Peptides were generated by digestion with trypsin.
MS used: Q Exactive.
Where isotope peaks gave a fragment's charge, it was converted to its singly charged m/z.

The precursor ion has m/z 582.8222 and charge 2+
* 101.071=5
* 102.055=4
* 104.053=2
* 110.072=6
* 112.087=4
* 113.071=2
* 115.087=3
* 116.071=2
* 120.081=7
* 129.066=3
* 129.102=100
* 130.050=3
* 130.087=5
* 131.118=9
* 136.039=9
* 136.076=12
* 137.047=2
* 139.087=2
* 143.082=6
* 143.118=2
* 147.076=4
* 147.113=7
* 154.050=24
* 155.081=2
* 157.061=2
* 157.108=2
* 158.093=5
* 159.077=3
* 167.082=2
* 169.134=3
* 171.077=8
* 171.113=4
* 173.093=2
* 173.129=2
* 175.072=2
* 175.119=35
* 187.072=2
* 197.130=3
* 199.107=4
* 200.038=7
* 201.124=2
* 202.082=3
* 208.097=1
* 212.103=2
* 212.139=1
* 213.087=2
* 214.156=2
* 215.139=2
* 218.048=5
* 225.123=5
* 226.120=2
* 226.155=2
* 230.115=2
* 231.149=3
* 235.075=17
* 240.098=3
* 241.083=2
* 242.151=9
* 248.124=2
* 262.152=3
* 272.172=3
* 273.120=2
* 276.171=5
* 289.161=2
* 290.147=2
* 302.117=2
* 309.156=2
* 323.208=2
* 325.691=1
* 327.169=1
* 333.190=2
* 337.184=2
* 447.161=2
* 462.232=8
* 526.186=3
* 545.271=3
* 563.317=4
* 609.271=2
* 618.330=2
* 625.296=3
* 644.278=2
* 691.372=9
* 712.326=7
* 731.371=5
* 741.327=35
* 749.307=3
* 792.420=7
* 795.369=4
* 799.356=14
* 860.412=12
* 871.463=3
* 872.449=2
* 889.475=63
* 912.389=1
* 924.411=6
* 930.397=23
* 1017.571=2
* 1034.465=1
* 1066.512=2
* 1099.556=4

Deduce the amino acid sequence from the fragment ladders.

The precursor appears at m/z 582.8222 with charge 2+; its neutral mass is 1163.630 Da.

y series read C-terminus first; origin at water plus a proton (19.018):
y1 175.119: +156.101 = R
y(n) 563.317: +388.198 = a stretch of undetermined residues
y(n) 691.372: +128.055 = Q
y(n) 792.420: +101.048 = T
y(n) 1017.571: +225.151 = a gap consistent with K + P
Taking the last y ion from MH+ leaves 147.07 = F

b series, read from the N-terminus, beginning at a proton (1.007):
b2 276.171: +275.164 = a gap consistent with F + K
b(n) 889.475: +613.304 = a stretch of undetermined residues
What remains between the final b ion and the whole peptide (MH+, less water)? 257.15 = a gap consistent with E + K, or R + T

Given the precursor mass, the b ion at 276.171 and the y ion at 1017.571 break bonds that are 128.10 apart: K
Given the precursor mass, the b ion at 276.171 and the y ion at 792.420 break bonds that are 97.05 apart: P
Given the precursor mass, the b ion at 889.475 and the y ion at 563.317 break bonds that are 287.15 apart: a gap consistent with M + R
Given the precursor mass, the b ion at 889.475 and the y ion at 175.119 break bonds that are 101.05 apart: T

These singly charged ions give only part of the sequence: FKPTQ{287.15}TR.

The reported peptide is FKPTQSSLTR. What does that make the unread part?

287.15: SSL, 287.148 by calculation
Peptide mass: 1163.630 Da (calculated).

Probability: 99%
Ion assignments: 101.071: imm. Q, 112.087: imm. R-NH3, 120.081: imm. F, 157.108: y1-H2O, 158.093: y1-NH3, 175.119: y1, 276.171: b2, 309.156: internal PTQ-H2O, 327.169: internal PTQ, 337.184: y6-H2O²⁺, 563.317: y5, 691.372: y6, 792.420: y7, 871.463: b8-H2O, 872.449: b8-NH3, 889.475: b8, 1017.571: y9